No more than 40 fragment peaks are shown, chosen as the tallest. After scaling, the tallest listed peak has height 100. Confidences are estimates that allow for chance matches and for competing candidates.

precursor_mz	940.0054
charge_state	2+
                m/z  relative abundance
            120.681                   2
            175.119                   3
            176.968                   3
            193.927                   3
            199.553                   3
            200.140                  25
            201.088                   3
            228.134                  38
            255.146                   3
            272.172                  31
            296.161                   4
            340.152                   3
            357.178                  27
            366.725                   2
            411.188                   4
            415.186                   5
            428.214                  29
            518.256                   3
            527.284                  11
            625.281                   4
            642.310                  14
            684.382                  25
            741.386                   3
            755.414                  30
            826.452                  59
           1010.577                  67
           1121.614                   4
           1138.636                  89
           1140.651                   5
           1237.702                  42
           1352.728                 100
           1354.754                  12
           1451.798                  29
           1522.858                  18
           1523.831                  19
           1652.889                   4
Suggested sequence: NLEAVDVQALAAGANAVPR
Reliability: near certain
Competing matches: -
Elemental formula: C80H135N25O27
Theoretical neutral mass: 1877.9959 Da
Share of listed intensity explained: 89%
Bonds covered: 12 of 18
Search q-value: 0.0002
Residues the ladder does not order: N1-L2, A9-L10, G13-V17
Peak annotations:
| m/z | ion |
|---|---|
| 1352.73 | y(14) |
| 1138.64 | y(12) |
| 1010.58 | y(11) |
| 826.45 | y(9) |
| 1237.70 | y(13) |
| 228.13 | b(2) |
| 272.17 | y(2) |
| 755.41 | y(8) |
| 1451.80 | y(15) |
| 428.21 | b(4) |
| 357.18 | b(3) |
| 200.14 | a(2) |
| 684.38 | y(7) |
| 642.31 | b(6) |
| 527.28 | b(5) |
| 415.19 | internal EAVD |
| 625.28 | b(6)-17 |
| 411.19 | b(4)-17 |
| 1121.61 | y(12)-17 |
| 741.39 | b(7) |
| 255.15 | y(2)-17 |
| 201.09 | internal EA |
| 340.15 | b(3)-17 |
| 175.12 | y(1) |

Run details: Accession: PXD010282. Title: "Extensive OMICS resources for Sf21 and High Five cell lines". Organisms in this study: Spodoptera frugiperda and Trichoplusia ni. Proteins were cut into peptides with trypsin. The peak lists were processed by MaxQuant, which moves fragments of known charge to their 1+ m/z.